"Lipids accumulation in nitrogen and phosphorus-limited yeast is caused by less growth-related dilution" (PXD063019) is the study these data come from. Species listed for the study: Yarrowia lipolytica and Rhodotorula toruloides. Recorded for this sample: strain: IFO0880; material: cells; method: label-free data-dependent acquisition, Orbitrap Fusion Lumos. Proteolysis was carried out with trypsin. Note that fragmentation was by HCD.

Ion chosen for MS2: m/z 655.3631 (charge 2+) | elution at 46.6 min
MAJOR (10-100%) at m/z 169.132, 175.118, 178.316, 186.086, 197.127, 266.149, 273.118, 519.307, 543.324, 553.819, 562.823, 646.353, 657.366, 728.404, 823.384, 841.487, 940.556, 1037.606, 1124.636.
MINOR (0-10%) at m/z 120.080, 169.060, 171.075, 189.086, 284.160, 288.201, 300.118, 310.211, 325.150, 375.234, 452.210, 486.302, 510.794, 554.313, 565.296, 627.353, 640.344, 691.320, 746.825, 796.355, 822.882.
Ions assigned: 169.06 b2-NH3, 169.13 int(PV-CO), 175.12 y1, 186.09 b2, 197.13 int(PV), 266.15 int(SPV-H2O), 273.12 b3, 284.16 int(SPV), 288.20 y2, 310.21 int(PVL), 452.21 b5-NH3, 486.30 y4, 510.79 y10-NH3^2, 519.31 y10^2, 543.32 y5, 553.82 y11-H2O^2, 554.31 y11-NH3^2, 562.82 y11^2, 565.30 b6-NH3, 640.34 y6-NH3, 646.35 prec-H2O^2, 657.37 y6, 728.40 y7, 841.49 y8, 940.56 y9, 1037.61 y10, 1124.64 y11
Leading candidate: ANSPVLANGPTLR
ID confidence: confident, 99%
Molecular formula: C56H96N18O18; Share of listed intensity explained: 88%; Backbone bonds with an ion: 10 of 12; From protein: BY PROTMAP: gi|342321663|gb|EGU13595.1| Drp1p [Rhodotorula glutinis ATCC 204091] (FGENESH: predicted gene_3.647, A0A0K3CCS1); Position in protein: 68-80; Taxon: Rhodotorula toruloides; Precursor neutral mass: 1308.712 Da